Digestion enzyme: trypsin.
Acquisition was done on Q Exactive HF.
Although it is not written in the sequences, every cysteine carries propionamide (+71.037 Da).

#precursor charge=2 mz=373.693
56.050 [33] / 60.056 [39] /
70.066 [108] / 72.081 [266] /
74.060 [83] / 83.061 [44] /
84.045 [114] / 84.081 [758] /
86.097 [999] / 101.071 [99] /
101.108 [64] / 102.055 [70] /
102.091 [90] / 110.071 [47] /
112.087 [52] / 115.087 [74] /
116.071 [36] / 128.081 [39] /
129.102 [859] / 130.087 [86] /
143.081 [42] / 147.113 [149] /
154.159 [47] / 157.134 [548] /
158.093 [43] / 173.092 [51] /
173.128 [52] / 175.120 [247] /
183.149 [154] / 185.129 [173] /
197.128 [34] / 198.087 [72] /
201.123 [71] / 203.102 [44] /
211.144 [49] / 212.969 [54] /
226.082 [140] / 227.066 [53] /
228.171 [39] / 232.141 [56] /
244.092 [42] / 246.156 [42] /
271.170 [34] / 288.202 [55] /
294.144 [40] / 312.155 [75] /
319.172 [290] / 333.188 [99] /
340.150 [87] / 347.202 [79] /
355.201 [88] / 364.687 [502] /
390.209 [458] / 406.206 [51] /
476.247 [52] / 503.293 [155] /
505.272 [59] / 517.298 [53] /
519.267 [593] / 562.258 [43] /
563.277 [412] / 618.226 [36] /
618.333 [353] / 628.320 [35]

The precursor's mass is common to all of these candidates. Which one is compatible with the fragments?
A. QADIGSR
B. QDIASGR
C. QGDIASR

Answer: B

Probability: 0.99
Assignments: 175.120 -> y1; 232.141 -> y2; 319.172 -> y3; 390.209 -> y4; 503.293 -> y5; 244.092 -> b2; 158.093 -> y1-NH3; 226.082 -> b2-H2O; 227.066 -> b2-NH3; 340.150 -> b3-NH3; 101.071 -> a1; 364.687 -> p-H2O 2+; 84.045 -> imm Q-NH3; 86.097 -> imm L/I; 112.087 -> imm R-NH3